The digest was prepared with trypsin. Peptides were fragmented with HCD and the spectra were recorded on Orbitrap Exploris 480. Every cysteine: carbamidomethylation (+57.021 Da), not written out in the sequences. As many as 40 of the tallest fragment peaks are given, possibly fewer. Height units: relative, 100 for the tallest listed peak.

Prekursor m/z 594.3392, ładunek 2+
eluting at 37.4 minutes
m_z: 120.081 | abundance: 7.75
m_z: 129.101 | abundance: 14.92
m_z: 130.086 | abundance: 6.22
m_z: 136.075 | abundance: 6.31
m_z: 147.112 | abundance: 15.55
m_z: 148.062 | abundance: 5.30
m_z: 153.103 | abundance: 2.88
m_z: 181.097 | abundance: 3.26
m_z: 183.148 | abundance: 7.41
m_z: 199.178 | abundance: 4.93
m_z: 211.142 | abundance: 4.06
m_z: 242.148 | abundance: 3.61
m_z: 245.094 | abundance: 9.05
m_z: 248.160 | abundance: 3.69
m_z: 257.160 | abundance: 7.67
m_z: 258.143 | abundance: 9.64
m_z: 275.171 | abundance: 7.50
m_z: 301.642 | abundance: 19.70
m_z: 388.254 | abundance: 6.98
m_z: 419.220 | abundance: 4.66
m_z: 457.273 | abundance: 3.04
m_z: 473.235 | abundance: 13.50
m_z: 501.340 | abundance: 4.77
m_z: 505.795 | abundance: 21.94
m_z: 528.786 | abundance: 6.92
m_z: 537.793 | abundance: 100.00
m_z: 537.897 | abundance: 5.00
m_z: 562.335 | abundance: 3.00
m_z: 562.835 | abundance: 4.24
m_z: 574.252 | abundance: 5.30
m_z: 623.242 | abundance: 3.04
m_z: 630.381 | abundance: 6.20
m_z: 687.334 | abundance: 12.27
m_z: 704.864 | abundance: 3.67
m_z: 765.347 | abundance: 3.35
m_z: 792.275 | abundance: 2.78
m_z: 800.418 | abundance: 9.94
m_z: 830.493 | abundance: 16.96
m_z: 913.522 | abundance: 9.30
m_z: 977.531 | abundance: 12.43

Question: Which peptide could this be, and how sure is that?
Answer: IPM[Oxidation]SIEIIQK
How sure: 99%

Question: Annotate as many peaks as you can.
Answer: y1-H2O+ 129.101; y1-NH3+ 130.086; y1+ 147.112; a2+ 183.148; b2+ 211.142; IQ internal 242.148; PM[Oxidation] internal 245.094; y2-H2O+ 257.160; y2-NH3+ 258.143; y2+ 275.171; y3+ 388.254; y4+ 501.340; y9-CH4SO++ 505.795; y9-H2O++ 528.786; y9++ 537.793; precursor-CH4SO++ 562.335; PM[Oxidation]SIE internal 574.252; y5+ 630.381; b6+ 687.334; b7+ 800.418; y7+ 830.493; y8+ 977.531

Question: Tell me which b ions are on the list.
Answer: b2, b6 and b7.

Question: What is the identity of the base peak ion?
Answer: mz=537.793; ion=y9++; description=the last 9 residues (PMSIEIIQK), charge 2+

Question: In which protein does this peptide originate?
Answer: Putative transcription elongation factor S-II (T24H10.1, P52652), residues 38 to 47.

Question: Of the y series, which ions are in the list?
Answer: y1, y2, y3, y4, y5, y7, y8 and y9.